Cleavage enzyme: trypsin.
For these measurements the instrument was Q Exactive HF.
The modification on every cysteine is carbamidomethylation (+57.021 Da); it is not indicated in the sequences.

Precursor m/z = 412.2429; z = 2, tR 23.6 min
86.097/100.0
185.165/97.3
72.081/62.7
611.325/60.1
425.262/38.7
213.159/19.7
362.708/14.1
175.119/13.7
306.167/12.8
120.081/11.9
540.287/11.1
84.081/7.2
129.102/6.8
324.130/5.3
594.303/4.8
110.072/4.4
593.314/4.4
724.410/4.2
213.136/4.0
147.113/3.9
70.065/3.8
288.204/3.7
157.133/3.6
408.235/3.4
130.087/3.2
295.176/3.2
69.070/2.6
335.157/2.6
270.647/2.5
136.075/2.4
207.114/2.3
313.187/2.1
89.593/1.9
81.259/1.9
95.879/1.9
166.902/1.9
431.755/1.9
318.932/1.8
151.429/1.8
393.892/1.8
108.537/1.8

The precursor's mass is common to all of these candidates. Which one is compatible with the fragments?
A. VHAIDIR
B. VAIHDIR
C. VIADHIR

VIADHIR, labeled C.

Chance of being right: 99%
What each peak is:
175.119: y1
288.204: y2
425.262: y3
540.287: y4
270.647: y4^2+
611.325: y5
306.167: y5^2+
724.410: y6
362.708: y6^2+
213.159: b2
408.235: y3-17
593.314: y5-18
594.303: y5-17
185.165: a2
324.130: internal-ADH
72.081: V immonium
86.097: L/I immonium
110.072: H immonium